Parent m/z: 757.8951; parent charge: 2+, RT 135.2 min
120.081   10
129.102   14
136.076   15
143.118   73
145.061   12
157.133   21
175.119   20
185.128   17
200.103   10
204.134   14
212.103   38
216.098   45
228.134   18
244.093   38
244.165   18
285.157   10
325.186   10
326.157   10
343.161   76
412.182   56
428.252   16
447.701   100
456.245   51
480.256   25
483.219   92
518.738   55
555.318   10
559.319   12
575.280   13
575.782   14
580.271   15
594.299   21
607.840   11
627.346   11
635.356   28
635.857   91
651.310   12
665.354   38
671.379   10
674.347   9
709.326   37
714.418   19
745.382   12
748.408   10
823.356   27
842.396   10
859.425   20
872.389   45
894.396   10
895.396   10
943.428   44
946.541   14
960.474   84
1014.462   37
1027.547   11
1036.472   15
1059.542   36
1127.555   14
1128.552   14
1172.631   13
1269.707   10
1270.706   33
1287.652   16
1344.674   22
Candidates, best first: {"(+57.02)-IGDLVTNADLAAER": "probable"}
Modifications: carbamidomethylation on the N-terminus
Elemental formula: C63H107N19O24
Precursor mass error: +1.3 ppm
Backbone bonds with an ion: 10 of 13
Residues whose order the peaks leave open: L10-E13
Interpreted peaks:
120.081   10 ?
129.102   14 ?
136.076   15 ?
143.118   73 a1
145.061   12 ?
157.133   21 ?
175.119   20 y1
185.128   17 ?
200.103   10 ?
204.134   14 ?
212.103   38 ?
216.098   45 ?
228.134   18 b2
244.093   38 ?
244.165   18 ?
285.157   10 ?
325.186   10 ?
326.157   10 ?
343.161   76 b3
412.182   56 ?
428.252   16 a4
447.701   100 ?
456.245   51 b4
480.256   25 ?
483.219   92 ?
518.738   55 ?
555.318   10 b5
559.319   12 y5
575.280   13 ?
575.782   14 ?
580.271   15 ?
594.299   21 ?
607.840   11 ?
627.346   11 ?
635.356   28 ?
635.857   91 ?
651.310   12 ?
665.354   38 ?
671.379   10 ?
674.347   9 y6
709.326   37 ?
714.418   19 ?
745.382   12 y7
748.408   10 ?
823.356   27 ?
842.396   10 y8-NH3
859.425   20 y8
872.389   45 ?
894.396   10 ?
895.396   10 ?
943.428   44 ?
946.541   14 ?
960.474   84 y9
1014.462   37 ?
1027.547   11 ?
1036.472   15 ?
1059.542   36 y10
1127.555   14 ?
1128.552   14 ?
1172.631   13 y11
1269.707   10 ?
1270.706   33 ?
1287.652   16 y12
1344.674   22 y13

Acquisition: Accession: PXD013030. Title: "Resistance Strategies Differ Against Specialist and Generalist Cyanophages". Sample details: organism: Synechococcus; treatment: cyanophage infection. For digestion, trypsin was used. Fragmentation was carried out by HCD, with Q Exactive as the instrument.